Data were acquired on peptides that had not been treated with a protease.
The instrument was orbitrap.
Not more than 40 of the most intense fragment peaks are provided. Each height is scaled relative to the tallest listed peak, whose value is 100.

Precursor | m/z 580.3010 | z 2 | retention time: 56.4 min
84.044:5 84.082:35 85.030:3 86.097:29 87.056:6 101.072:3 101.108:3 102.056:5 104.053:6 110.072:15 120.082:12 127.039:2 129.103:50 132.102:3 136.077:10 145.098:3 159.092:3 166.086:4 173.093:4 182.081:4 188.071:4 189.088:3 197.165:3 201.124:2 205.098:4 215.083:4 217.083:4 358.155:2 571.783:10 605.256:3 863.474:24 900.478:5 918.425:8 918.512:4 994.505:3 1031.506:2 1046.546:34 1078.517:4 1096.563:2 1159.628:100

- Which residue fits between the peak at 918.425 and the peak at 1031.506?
  The spacing of 113.081 matches leucine or isoleucine (L/I), whose residue mass is 113.084.

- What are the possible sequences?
  1) KLAELHGNMF: 99%

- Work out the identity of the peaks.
  - imm(E-H2O), 84.044
- imm(K-NH3), 84.082
- imm(L/I), 86.097
- imm(N), 87.056
- a1, 101.108
- imm(E), 102.056
- imm(M), 104.053
- imm(H), 110.072
- imm(F), 120.082
- y1, 166.086
- precursor-NH3++, 571.783
- y5, 605.256
- b8, 863.474
- y8, 918.425
- b9, 994.505
- y9, 1031.506